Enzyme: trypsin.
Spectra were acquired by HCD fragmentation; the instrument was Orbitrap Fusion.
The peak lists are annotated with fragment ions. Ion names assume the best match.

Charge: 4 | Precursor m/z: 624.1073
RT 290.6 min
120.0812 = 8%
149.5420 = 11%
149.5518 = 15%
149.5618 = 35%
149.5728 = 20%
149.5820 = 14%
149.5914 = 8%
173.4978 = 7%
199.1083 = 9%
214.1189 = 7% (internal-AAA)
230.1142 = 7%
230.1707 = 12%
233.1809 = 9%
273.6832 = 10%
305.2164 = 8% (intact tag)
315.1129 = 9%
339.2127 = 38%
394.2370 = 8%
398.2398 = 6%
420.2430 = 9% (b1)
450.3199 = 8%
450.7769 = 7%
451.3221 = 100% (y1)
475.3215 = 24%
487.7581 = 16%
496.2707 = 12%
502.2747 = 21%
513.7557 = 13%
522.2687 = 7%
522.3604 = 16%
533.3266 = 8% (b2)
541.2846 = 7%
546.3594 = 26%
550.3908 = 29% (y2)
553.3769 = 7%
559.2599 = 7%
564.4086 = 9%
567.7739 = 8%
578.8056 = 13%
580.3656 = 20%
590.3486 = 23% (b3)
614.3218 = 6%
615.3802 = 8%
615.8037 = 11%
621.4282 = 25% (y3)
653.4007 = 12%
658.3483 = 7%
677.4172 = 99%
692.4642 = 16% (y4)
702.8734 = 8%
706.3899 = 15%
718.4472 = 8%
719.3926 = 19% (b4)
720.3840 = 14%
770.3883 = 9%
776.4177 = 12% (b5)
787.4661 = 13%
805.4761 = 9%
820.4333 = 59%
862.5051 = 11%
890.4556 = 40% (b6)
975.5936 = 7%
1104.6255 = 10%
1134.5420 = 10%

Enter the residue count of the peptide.
The peptide has 21 residues.

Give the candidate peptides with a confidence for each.
- (tmtpro)-DIGEGNLSTAAAAALAAAAVK(tmtpro) (confident)
Looks chimeric with: (tmtpro)-GLAC(cam)NPGC(cam)IITQLLPEK(tmtpro) (4+), giving b2 475.3215, b3 546.3594, y2 580.3656, y3 677.4172, b4 706.3899, b5 820.4333, b8 1134.5420